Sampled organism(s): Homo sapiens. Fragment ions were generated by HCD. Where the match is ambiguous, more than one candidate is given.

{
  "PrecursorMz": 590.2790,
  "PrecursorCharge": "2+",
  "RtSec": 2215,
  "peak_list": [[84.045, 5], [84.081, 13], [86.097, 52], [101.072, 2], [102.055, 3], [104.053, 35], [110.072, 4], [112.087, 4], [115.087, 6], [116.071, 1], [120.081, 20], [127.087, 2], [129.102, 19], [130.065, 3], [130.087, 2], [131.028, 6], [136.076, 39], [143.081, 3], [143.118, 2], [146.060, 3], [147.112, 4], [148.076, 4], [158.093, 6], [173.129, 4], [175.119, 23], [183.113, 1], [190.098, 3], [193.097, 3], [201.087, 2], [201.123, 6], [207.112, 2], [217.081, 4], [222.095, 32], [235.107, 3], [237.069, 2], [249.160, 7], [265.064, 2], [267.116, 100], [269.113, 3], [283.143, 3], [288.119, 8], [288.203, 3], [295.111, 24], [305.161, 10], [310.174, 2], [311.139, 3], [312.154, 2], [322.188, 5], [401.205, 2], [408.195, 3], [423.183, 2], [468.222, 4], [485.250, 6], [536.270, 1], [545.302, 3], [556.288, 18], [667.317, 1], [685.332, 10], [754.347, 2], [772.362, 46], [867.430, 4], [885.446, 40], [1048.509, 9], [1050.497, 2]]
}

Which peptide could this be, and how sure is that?
1. MYLSEAYFR - 99%

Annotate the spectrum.
* 84.05 = imm(E-H2O)
* 86.10 = imm(L/I)
* 102.06 = imm(E)
* 104.05 = imm(M)
* 112.09 = imm(R-NH3)
* 120.08 = imm(F)
* 136.08 = imm(Y)
* 158.09 = y1-NH3+
* 173.13 = internal-LS-CO
* 175.12 = y1+
* 183.11 = internal-LS-H2O
* 201.09 = internal-EA
* 201.12 = internal-LS
* 207.11 = internal-AY-CO
* 217.08 = internal-SE
* 235.11 = internal-AY
* 267.12 = a2+
* 283.14 = internal-YF-CO
* 288.12 = internal-SEA
* 295.11 = b2+
* 305.16 = y2-NH3+
* 311.14 = internal-YF
* 322.19 = y2+
* 401.21 = internal-LSEA
* 408.20 = b3+
* 468.22 = y3-NH3+
* 485.25 = y3+
* 556.29 = y4+
* 667.32 = y5-H2O+
* 685.33 = y5+
* 754.35 = y6-H2O+
* 772.36 = y6+
* 867.43 = y7-H2O+
* 885.45 = y7+
* 1048.51 = y8+